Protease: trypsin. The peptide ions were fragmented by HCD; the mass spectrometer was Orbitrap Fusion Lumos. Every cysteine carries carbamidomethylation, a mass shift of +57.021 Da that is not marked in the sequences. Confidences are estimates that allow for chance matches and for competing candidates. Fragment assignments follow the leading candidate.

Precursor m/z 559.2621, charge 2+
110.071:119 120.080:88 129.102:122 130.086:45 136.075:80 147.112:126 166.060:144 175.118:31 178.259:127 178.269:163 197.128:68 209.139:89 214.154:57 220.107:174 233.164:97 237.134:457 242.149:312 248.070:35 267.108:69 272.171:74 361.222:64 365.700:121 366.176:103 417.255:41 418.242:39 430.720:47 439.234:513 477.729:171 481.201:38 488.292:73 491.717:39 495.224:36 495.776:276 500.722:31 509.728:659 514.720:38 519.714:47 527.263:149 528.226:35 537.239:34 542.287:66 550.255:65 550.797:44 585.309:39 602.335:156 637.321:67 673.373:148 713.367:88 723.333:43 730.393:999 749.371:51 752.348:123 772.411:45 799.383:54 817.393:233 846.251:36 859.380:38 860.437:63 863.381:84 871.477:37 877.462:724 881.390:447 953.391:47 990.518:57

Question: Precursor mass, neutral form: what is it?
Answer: 1116.510 Da [(m/z − 1.00728) × 2].

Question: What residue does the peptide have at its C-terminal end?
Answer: K = lysine.

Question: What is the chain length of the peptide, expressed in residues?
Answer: 9 residues in total.

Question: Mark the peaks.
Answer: {"y8++": 509.73, "b2": 237.13, "y7": 881.39, "y7-CH4SO": 817.39, "y8-CH4SO++": 477.73, "p-CH4SO++": 527.26, "y1": 147.11, "y6": 752.35, "y1-H2O": 129.10, "H immonium": 110.07, "b3": 366.18, "a2": 209.14, "y7-H2O": 863.38, "y5": 637.32, "p-H2O++": 550.26, "y1-NH3": 130.09, "b6": 723.33, "b4": 481.20, "y8-H2O++": 500.72}

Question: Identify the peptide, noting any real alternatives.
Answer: VHEDIEM(+15.99)TK [very strong, 99%]
Another precursor seems to contribute: GALFGANANRK (2+), giving b3 242.15, y3 417.26, y4 488.29, y5 602.34, y6 673.37, y7 730.39, y8 877.46